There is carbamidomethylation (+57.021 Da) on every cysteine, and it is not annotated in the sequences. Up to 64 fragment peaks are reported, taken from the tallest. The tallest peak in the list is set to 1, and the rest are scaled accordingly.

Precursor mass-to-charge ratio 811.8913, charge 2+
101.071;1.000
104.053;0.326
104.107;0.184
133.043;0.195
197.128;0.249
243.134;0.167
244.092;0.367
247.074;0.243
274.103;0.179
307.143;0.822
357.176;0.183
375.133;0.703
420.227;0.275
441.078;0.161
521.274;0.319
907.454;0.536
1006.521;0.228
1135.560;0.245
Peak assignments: y2+ +CK 307.143 | y3+ +L 420.227 | y4+ +T 521.274 | y8+ 907.454 | y9+ +V 1006.521 | y10+ +E 1135.560 | b2+ +MD 247.074 | b3+ +Q 375.133 | int. LE 243.134 | int. DQ 244.092 | int. GSE 274.103 | int. DQL 357.176 | imm Q 101.071 | imm M 104.053 | imm C(cam) 133.043
Best match: MDQLEVGSELTLCK
Chance of being right: 99%
Formula: C67H115N17O25S2; Theoretical neutral mass: 1621.7691 Da; Mass error: -0.7 ppm; Explained intensity: 91%; Backbone bonds with an ion: 8 of 13; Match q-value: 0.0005; Protein match: Cathepsin D (Ctsd, P24268); Precursor neutral mass: 1621.768 Da; Residues whose order the peaks leave open: M1-D2, G7-L10, C13-K14

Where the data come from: The sample originates from Rattus norvegicus. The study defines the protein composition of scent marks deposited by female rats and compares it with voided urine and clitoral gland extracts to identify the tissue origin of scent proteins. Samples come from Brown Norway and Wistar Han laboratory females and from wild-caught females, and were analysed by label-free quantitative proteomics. Conditions of this sample: method: nanoLC-MS/MS, data-dependent acquisition, label-free. Cleaved with trypsin.